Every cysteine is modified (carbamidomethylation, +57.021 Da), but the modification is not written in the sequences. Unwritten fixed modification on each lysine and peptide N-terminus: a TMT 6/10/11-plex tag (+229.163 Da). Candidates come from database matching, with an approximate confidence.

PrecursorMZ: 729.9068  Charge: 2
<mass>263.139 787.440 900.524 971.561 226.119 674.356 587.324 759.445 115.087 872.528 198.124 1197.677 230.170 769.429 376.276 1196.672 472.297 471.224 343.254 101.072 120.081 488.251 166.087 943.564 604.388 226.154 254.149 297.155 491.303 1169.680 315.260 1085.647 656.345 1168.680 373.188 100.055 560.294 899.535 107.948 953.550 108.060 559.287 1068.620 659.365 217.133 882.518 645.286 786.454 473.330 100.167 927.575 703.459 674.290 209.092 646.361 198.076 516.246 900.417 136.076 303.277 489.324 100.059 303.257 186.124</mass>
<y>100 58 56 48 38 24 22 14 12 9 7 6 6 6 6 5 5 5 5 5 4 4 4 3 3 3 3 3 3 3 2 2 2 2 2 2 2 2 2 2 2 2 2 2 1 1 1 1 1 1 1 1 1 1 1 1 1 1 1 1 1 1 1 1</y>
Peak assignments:
Imm-Q 101.07
Imm-F 120.08
y1 166.09
int(PQ-CO) 198.12
int(PQ) 226.12
intact tag 230.17
y2 263.14
int(APQ) 297.16
a1 315.26
b1 343.25
y3-H2O 373.19
y4-NH3 471.22
b2 472.30
y4 488.25
y5 559.29
b3 587.32
a4 646.36
b4-H2O 656.35
b4 674.36
a5 759.45
b5-H2O 769.43
b5 787.44
a6 872.53
b6-H2O 882.52
b6 900.52
a7 943.56
b7-H2O 953.55
b7 971.56
b8 1068.62
a9 1168.68
a9 13C 1169.68
b9 1196.67
b9 13C 1197.68
First choice: LEDSLLAPQPF (secure)
Modifications: only the fixed ones
Monoisotopic mass: 1457.7969 Da
Matched intensity: 88%
Backbone bonds with an ion: 10 of 10
Protein match: Leucine-rich HEV glycoprotein (Lrg1, Q91XL1)
Residues: 220-230
Termini: one end was not made by the enzyme
Order not shown by the fragments: none

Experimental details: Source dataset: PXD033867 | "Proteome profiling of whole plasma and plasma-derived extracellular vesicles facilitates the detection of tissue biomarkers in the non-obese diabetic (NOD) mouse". Sample: Mus musculus. Experimental condition: strain: NOD; fraction: HiRIEF fraction 01. Peptides were produced with trypsin as the protease. Peptides were fragmented with HCD and the spectra were recorded on Q Exactive HF.